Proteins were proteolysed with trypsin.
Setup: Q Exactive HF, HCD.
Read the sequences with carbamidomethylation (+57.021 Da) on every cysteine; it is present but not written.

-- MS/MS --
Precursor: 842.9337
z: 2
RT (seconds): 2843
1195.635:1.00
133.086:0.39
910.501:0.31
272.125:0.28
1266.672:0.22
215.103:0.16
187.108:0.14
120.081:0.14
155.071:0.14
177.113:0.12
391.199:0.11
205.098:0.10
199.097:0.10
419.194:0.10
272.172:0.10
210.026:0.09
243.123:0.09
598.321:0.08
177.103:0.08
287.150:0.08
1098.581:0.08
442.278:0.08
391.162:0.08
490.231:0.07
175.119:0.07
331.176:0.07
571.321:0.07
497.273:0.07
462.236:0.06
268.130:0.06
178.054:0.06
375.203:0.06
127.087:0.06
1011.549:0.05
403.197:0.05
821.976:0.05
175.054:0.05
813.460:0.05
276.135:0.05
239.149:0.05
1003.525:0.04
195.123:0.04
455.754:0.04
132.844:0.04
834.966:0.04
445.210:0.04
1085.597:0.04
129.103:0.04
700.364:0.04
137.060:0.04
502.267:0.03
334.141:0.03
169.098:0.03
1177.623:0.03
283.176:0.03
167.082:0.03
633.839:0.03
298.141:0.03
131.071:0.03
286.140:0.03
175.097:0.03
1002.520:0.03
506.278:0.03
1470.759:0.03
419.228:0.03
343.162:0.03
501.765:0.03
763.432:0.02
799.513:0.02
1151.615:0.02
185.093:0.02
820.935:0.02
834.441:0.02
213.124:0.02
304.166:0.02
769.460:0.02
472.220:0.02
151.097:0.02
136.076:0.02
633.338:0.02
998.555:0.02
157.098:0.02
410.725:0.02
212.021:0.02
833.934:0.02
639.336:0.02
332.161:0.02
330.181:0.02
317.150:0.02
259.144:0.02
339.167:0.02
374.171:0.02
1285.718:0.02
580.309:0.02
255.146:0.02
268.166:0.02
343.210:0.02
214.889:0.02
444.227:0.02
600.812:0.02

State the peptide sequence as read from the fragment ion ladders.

At charge 2+, a precursor m/z of 842.9337 gives a neutral mass of 1683.853 Da.

y ladder (C-terminus first), start = water + proton (19.018):
y1 175.119: +156.101 = R
y2 272.172: +97.053 = P
y4 442.278: +170.106 = tentatively A + V, or G + L/I, order unknown
y5 571.321: +129.043 = E
y6 700.364: +129.043 = E
y8 910.501: +210.137 = tentatively L/I + P, order unknown
y9 1011.549: +101.048 = T
y10 1098.581: +87.032 = S
y11 1195.635: +97.054 = P
y12 1266.672: +71.037 = A
y14 1470.759: +204.087 = tentatively F + G, order unknown
Beyond the last y ion, up to the whole peptide (MH+): 214.10 = tentatively D + V, order unknown

We read the b series from the N-terminus, starting from a proton (1.007):
b2 215.103: +214.096 = tentatively D + V, order unknown
b3 272.125: +57.022 = G
b4 419.194: +147.069 = F
b5 490.231: +71.037 = A

Sequence with mass gaps: (214.096 Da)GFAPST(210.137 Da)EE(170.106 Da)PR.

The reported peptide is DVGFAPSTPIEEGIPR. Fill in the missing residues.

The gap of 214.096 is DV, calculated 214.095.
The gap of 210.137 is PI, calculated 210.137.
The gap of 170.106 is GI, calculated 170.106.
The peptide's calculated mass is 1683.847 Da.

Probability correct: 99%
Ions assigned:
ion	m/z
F immonium	120.08
int VG-CO	129.10
int VG	157.10
int PS-H2O	167.08
int AP	169.10
y1	175.12
int GF-CO	177.10
int PS	185.09
a2	187.11
int GF	205.10
b2	215.10
y2-NH3	255.15
int PST-H2O	268.13
int GIP	268.17
b3	272.13
y2	272.17
int GFA	276.14
int PST	286.14
int VGF	304.17
int VGFA	375.20
a4	391.20
int FAPS	403.20
b4	419.19
y4	442.28
y8^2	455.75
a5	462.24
b5-H2O	472.22
b5	490.23
y9-H2O^2	497.27
y9^2	506.28
y5	571.32
y11^2	598.32
y12^2	633.84
int PIEEGI	639.34
y6	700.36
prec-H2O^2	833.93
prec-H2O^2+i	834.44
y8	910.50
y9	1011.55
y10	1098.58
y11-H2O	1177.62
y11	1195.64
y12	1266.67
y14	1470.76